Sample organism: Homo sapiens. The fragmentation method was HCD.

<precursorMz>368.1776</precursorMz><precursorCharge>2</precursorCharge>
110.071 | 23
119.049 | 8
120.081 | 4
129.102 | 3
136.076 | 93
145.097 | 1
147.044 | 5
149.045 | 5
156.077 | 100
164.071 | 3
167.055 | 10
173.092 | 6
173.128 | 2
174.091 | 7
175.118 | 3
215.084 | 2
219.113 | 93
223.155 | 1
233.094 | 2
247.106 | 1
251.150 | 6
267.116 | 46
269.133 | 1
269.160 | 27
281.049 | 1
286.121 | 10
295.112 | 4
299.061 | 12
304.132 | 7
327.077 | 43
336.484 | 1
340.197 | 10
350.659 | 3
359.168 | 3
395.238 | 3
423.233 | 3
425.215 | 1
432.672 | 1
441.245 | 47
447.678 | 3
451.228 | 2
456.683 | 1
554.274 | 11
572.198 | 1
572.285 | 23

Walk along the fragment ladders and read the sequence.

Charge 2+ and m/z 368.1776 put the neutral mass of the precursor at 734.341 Da.

Reading the y ions from the C-terminus, with water plus a proton (19.018) as the start:
y1 156.077: +137.059 = H
y2 269.160: +113.083 = L/I
y3 340.197: +71.037 = A
y4 441.245: +101.048 = T
y5 572.285: +131.040 = M
How far from the last y ion to MH+? 163.06 = Y

Matched peptide: YMTALH. Calculated mass: 734.342 Da. The masses do not tell L from I, so that choice is not read from the ladders.

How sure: 99%
Peak assignments: y_1+ (156.08) | y_2+ (269.16) | y_3+ (340.20) | y_4+ (441.25) | y_5+ (572.29) | b_2+ (295.11) | y_2-H2O+ (251.15) | y_4-H2O+ (423.23) | y_5-H2O+ (554.27) | a_2+ (267.12) | precursor-H2O++ (359.17) | internal TA-CO (145.10) | internal TA (173.09) | internal MT-H2O (215.08) | internal MT (233.09) | internal MTA-H2O (286.12) | internal MTA (304.13) | imm H (110.07) | imm Y (136.08)